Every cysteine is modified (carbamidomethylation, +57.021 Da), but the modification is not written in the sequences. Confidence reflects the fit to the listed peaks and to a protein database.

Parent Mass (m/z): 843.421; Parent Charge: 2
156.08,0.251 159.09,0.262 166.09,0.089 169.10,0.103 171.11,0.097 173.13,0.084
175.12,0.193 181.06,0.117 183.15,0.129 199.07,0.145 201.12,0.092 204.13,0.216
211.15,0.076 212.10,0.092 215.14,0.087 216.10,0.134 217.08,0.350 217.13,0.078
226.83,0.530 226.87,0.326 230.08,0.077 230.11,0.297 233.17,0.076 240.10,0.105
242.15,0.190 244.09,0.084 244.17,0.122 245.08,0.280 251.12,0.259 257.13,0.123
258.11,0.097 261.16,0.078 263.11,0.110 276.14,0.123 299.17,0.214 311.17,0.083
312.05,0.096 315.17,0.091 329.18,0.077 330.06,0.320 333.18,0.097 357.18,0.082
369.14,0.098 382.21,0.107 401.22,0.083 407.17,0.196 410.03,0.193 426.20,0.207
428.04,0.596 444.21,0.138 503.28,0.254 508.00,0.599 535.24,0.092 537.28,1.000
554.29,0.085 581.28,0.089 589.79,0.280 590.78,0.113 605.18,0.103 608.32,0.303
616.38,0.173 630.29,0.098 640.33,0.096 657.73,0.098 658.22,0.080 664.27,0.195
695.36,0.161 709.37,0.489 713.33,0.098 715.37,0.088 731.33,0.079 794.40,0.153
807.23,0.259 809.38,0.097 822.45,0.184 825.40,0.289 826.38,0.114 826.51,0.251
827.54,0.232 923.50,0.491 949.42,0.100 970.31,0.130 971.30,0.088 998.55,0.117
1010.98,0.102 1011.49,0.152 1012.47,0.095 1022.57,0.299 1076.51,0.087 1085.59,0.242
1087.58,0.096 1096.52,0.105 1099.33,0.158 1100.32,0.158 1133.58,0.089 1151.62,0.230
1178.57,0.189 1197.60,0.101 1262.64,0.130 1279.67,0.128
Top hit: MFQQEVTITAPNGLH
Confidence: 0.99
Other candidates: none in contention
Modifications: none; Molecular formula: C74H116N20O23S; Cleavages seen: 9 of 14; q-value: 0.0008; From protein: Phosphocarrier protein HPr (ptsH, P0AA06); Stretches of unproven order: M1-Q3, P11-L14
Ion assignments: y1 at 156.08, y5 at 537.28, y6 at 608.32, y7 at 709.37, y8 at 822.45, y9 at 923.50, y10 at 1022.57, y11 at 1151.62, y12 at 1279.67, y12 2+ at 640.33, b3 at 407.17, b4 at 535.24, b5 at 664.27, y11-H2O at 1133.58, y12-NH3 at 1262.64, y13-H2O 2+ at 695.36, a2 at 251.12, internal QEV at 357.18, internal PNGL at 382.21

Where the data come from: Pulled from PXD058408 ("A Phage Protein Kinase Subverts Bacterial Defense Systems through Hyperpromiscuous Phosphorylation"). Species of origin: Escherichia coli. The sample: material: cells. Proteolysis: trypsin. Ions fragmented via HCD.